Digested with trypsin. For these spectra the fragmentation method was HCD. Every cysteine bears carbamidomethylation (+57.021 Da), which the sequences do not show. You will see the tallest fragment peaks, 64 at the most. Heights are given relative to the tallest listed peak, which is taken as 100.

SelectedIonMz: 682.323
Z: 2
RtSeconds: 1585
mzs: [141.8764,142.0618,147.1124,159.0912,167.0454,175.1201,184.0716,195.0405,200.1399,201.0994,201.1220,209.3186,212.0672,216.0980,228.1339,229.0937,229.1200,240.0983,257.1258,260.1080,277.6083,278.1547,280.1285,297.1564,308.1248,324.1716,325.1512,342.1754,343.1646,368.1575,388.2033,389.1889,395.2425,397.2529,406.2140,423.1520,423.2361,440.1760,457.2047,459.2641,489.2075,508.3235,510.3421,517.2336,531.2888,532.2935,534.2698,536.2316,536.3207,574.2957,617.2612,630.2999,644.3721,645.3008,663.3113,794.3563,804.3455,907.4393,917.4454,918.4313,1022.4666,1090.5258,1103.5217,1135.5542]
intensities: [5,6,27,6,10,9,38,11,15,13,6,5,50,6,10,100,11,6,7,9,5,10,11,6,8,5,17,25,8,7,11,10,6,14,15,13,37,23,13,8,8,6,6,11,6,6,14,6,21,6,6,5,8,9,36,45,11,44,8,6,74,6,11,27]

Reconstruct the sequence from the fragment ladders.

The precursor has m/z 682.323 and charge 2+, which gives a neutral mass of 1362.631 Da.

y series, read from the C-terminus, starting from water plus a proton (19.018):
y1 147.1124: +128.0946 = K
y2 278.1547: +131.0423 = M
y3 406.2140: +128.0593 = Q
y4 534.2698: +128.0558 = Q
y5 663.3113: +129.0415 = E
y6 794.3563: +131.0450 = M
y7 907.4393: +113.0830 = L/I
y8 1022.4666: +115.0273 = D
y9 1135.5542: +113.0876 = L/I
End of the y ladder to MH+: 228.08 = a mass that would fit M + P, or N + N

b series, reading in from the N-terminus, initial value a proton (1.007):
b2 229.0937: +228.0864 = a mass that would fit M + P, or N + N
b3 342.1754: +113.0817 = L/I
b4 457.2047: +115.0293 = D

Reading, N- to C-terminus: <gap 228.0864>LDLMEQQMK (unresolved stretches are given as masses). L = Leu or Ile.

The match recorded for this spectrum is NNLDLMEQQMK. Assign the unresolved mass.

Gap 228.0864 -> NN (228.086)
Its calculated mass is 1362.627 Da, and the precursor gives 1362.631.

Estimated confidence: 99%
Marked peaks: {"y1": 147.1124, "int. NL-CO": 200.1399, "a2": 201.0994, "int. LD-CO": 201.1220, "b2-NH3": 212.0672, "int. NL": 228.1339, "b2": 229.0937, "int. LD": 229.1200, "int. QQ": 257.1258, "int. QM": 260.1080, "y2": 278.1547, "b3-H2O": 324.1716, "b3-NH3": 325.1512, "b3": 342.1754, "int. NLD": 343.1646, "y3-H2O": 388.2033, "y3-NH3": 389.1889, "y3": 406.2140, "b4-NH3": 440.1760, "b4": 457.2047, "y4": 534.2698, "y5-H2O": 645.3008, "y5": 663.3113, "y6": 794.3563, "y7": 907.4393, "y8": 1022.4666, "y9": 1135.5542}